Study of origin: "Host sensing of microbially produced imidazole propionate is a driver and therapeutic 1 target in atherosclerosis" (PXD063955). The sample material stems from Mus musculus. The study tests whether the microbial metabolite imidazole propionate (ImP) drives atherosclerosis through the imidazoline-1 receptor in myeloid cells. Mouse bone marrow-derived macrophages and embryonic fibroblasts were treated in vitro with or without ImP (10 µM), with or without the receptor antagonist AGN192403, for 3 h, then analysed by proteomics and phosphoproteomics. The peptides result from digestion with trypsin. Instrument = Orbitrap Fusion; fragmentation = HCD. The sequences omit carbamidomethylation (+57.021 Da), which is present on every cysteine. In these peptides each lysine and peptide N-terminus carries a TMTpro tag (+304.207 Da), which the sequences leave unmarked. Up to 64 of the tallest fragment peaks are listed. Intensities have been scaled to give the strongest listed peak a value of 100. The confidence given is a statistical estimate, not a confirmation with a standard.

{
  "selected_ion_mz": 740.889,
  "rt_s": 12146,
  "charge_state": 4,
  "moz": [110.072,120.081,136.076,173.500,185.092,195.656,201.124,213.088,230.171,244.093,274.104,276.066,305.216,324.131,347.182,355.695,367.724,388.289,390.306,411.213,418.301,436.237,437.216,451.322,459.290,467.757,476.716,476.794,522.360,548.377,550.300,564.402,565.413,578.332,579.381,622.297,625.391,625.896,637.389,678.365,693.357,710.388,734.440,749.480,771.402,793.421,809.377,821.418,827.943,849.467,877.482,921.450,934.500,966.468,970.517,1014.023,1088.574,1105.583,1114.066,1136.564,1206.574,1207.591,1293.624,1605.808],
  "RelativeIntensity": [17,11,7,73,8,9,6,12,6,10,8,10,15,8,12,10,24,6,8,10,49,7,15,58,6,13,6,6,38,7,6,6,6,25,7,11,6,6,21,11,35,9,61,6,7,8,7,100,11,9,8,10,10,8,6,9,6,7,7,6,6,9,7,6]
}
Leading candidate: ICDQISDAVLDAHLQQDPDAK
Confidence: confident, 99%
Modified residues: only the fixed ones; Order not fixed by the main ion series: D11-A12, H13-L14
Assigned peaks:
110.072: imm. H
185.092: internal DP-28
201.124: internal IS
213.088: internal DP
244.093: internal DQ
274.104: internal SDA
276.066: internal CD
305.216: cleaved tag
324.131: internal DAH
367.724: y4(2+)
390.306: a1
418.301: b1
437.216: internal LDAH
451.322: y1
522.360: y2
578.332: b2
637.389: y3
678.365: y9(2+)
693.357: b3
734.440: y4
771.402: y11(2+)
793.421: a4
821.418: b4
827.943: y12(2+)
849.467: y5
877.482: y13(2+)
934.500: b5
970.517: y15(2+)
1014.023: y16(2+)
1105.583: y7
1114.066: b17(2+)
1136.564: b7
1207.591: b8
1605.808: b12